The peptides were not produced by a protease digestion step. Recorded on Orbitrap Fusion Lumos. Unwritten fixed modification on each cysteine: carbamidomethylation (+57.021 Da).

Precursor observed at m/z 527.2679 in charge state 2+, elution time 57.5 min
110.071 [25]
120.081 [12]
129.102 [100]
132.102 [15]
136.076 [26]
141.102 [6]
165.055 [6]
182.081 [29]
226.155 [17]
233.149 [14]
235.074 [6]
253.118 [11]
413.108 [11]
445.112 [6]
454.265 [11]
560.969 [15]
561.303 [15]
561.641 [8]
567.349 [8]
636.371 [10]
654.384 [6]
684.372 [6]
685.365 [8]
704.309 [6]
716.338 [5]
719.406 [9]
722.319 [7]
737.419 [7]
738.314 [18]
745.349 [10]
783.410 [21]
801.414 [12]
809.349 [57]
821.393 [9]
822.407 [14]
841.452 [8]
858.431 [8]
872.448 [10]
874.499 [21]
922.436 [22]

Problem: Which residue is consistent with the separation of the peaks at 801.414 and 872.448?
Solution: The difference is 71.034, which corresponds to alanine (A), residue mass 71.037.

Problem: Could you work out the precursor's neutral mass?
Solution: The m/z less the proton mass (1.00728), all multiplied by 2, is 1052.521 Da.

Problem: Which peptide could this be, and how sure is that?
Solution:
1. DPKLLSM(+15.99)AY, 99%

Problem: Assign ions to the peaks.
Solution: 136.076 Y immonium | 182.081 y1 | 253.118 y2 | 454.265 b4 | 567.349 b5 | 636.371 b6-H2O | 654.384 b6 | 737.419 b7-CH4SO | 783.410 b7-H2O | 801.414 b7 | 841.452 y7 | 872.448 b8 | 874.499 y8-CH4SO

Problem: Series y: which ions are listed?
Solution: y1, y2 and y7.

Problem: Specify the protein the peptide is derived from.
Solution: Proteasome adapter and scaffold protein ECM29 (ECPAS, Q5VYK3, Homo sapiens), residues 412 to 420.

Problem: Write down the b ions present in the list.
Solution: b4, b5, b6, b7 and b8.

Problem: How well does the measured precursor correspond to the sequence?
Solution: The calculated m/z is 527.2679, so the error is 0.0 ppm.